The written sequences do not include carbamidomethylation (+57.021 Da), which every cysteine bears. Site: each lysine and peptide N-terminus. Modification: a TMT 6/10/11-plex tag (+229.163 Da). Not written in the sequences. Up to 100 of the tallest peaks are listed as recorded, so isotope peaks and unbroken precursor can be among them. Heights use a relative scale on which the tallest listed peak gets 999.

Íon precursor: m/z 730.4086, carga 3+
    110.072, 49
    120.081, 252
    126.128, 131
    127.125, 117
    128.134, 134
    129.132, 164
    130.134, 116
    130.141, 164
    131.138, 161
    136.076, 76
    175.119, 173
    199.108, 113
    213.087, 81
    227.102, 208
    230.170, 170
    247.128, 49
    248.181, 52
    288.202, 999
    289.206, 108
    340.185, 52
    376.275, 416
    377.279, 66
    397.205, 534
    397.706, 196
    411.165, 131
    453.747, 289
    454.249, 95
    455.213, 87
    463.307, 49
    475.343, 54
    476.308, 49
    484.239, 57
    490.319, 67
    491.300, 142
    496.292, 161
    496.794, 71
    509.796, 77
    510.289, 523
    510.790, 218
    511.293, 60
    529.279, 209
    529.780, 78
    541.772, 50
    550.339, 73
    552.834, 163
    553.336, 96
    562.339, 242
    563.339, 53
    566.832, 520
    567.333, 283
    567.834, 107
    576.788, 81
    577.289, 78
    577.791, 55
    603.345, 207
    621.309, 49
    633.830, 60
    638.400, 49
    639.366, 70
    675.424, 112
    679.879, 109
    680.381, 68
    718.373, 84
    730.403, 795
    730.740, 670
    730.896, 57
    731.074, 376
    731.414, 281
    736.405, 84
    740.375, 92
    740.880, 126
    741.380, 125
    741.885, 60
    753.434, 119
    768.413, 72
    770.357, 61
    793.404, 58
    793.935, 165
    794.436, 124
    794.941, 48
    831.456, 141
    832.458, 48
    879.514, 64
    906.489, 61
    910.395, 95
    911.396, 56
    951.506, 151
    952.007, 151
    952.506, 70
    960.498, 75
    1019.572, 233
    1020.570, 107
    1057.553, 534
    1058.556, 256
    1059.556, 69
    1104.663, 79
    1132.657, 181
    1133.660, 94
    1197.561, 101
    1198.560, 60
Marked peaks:
- y1, 175.119
- y2, 288.202
- y5, 603.345
- y6, 718.373
- y7, 831.456
- y8, 960.498
- y9, 1057.553
- y9 2+, 529.279
- b4, 793.404
- b4 2+, 397.205
- b5, 906.489
- b5 2+, 453.747
- b6, 1019.572
- b6 2+, 510.289
- b7, 1132.657
- b7 2+, 566.832
- b9 2+, 679.879
- b11 2+, 793.935
- b14 2+, 951.506
- a7, 1104.663
- p 3+, 730.403
- int PE-CO, 199.108
- int PE, 227.102
- int IPE, 340.185
- int PELD, 455.213
- immonium Y, 136.076
- cleaved tag, 230.170
- reporter ion, 126.128
- reporter ion, 127.125
- reporter ion, 128.134
- reporter ion, 129.132
- reporter ion, 130.134
- reporter ion, 130.141
- reporter ion, 131.138
- y2 isotope, 289.206
- b4 2+ isotope, 397.706
- b5 2+ isotope, 454.249
- b6 2+ isotope, 510.790
- b6 2+ 2nd isotope, 511.293
- y9 2+ isotope, 529.780
- b7 2+ isotope, 567.333
- b7 2+ 2nd isotope, 567.834
- b9 2+ isotope, 680.381
- p 3+ isotope, 730.740
- p 3+ 2nd isotope, 731.074
- p 3+ 3rd isotope, 731.414
- b11 2+ isotope, 794.436
- b11 2+ 2nd isotope, 794.941
- y7 isotope, 832.458
- b14 2+ isotope, 952.007
- b14 2+ 2nd isotope, 952.506
- b6 isotope, 1020.570
- y9 isotope, 1058.556
- y9 2nd isotope, 1059.556
- b7 isotope, 1133.660
Peptide call: ERYDLIIPELDLSDLR (prob. 0.98)
Modified residues: only the fixed ones
Backbone bonds with an ion: 10 of 15
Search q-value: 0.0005
Stretches of unproven order: E1-D4, L12-D14
Probably co-isolated: VFYEQDADLGFLADK (3+, m/z 730.39): y1 376.275, b2 476.308, y2 491.300, y3 562.339, b3 639.366, y4 675.424, b4 768.413, y6 879.514, b8 1197.561

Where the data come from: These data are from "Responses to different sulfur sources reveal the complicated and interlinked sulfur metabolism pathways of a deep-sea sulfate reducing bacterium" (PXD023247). The material is from Oceanidesulfovibrio marinus. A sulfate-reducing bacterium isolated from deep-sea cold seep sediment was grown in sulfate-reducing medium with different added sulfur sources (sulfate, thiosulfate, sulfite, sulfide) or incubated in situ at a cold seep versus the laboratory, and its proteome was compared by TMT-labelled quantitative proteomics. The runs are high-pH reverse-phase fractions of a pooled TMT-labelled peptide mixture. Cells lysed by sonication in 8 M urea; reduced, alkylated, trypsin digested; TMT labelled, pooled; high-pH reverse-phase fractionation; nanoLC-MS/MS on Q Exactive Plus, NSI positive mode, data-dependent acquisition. The protein sample was treated with trypsin for digestion. Note that the data were acquired on Q Exactive Plus with HCD fragmentation.